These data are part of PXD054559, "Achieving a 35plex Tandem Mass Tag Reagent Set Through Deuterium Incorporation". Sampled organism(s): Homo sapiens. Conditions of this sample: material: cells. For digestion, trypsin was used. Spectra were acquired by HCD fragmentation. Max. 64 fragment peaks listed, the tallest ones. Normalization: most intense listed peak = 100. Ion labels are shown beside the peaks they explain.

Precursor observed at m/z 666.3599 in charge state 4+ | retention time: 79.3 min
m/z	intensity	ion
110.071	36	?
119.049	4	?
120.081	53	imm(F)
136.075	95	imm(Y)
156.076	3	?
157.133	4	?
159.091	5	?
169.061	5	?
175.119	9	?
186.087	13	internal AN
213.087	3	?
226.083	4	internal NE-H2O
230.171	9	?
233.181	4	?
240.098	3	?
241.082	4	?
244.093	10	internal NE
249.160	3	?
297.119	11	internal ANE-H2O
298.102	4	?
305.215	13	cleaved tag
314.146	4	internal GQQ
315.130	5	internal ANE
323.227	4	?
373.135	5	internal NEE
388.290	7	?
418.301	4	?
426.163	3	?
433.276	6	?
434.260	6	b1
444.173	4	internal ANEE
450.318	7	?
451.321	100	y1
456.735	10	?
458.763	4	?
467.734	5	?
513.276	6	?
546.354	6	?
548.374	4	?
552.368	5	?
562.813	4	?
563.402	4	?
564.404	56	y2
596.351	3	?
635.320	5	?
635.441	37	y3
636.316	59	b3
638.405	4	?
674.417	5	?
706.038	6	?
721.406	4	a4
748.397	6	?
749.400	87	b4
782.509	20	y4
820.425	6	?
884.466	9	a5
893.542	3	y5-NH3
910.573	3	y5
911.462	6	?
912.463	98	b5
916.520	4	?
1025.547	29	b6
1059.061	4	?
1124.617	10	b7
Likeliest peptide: (tmtpro)-ESDIYIVANEEGQQFALK(tmtpro)
Assignment confidence: firm
Modifications: a TMTpro tag on the N-terminus and a TMTpro tag on K18; Molecular formula: C107[13C]14H190N24[15N]4O38; Calculated monoisotopic mass: 2661.4147 Da; From protein: Serine/threonine-protein kinase RIO2 (RIOK2, Q9BVS4); Protein's organism: Homo sapiens; Measured neutral mass: 2661.410 Da; Residues whose order the peaks leave open: S2-D3, A8-Q13